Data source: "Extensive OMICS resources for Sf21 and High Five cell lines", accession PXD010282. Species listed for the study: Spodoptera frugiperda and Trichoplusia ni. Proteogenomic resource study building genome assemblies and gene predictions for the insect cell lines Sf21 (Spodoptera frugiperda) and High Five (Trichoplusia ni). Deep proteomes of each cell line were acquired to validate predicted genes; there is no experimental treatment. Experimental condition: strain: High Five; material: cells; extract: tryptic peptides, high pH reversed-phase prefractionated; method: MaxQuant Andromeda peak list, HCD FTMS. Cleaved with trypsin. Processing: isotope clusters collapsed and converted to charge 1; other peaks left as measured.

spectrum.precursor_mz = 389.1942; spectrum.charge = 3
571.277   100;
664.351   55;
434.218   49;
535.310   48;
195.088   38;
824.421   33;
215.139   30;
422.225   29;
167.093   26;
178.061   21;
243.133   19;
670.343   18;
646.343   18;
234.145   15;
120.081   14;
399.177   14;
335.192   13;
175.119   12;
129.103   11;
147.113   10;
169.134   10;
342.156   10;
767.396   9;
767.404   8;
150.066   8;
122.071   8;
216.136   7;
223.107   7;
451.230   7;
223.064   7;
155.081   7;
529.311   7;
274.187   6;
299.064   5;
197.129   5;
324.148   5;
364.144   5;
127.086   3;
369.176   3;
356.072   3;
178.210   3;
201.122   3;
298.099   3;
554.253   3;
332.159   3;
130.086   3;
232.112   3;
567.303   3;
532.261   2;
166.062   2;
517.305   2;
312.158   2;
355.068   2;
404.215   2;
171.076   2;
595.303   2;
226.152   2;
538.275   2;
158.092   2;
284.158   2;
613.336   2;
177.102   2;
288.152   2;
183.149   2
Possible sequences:
1. GHFGPVHC[Carbamidomethyl]VR (99%)
Elemental formula: C51H76N18O12S; Calculated mass: 1164.5611 Da; Error: -0.3 ppm; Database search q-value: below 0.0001; Stretches of unproven order: G1-H2
Annotation: imm. F at 120.081; int(GP-CO) at 127.086; int(GP) at 155.081; y1-NH3 at 158.092; a2 at 167.093; int(PV-CO) at 169.134; y1 at 175.119; b2 at 195.088; int(PV) at 197.129; y2 at 274.187; int(HC[Carbamidomethyl]) at 298.099; b3-H2O at 324.148; b3 at 342.156; b4 at 399.177; y3 at 434.218; y4-NH3 at 554.253; a6 at 567.303; y4 at 571.277; b6 at 595.303; y5 at 670.343; y6 at 767.396; y7 at 824.421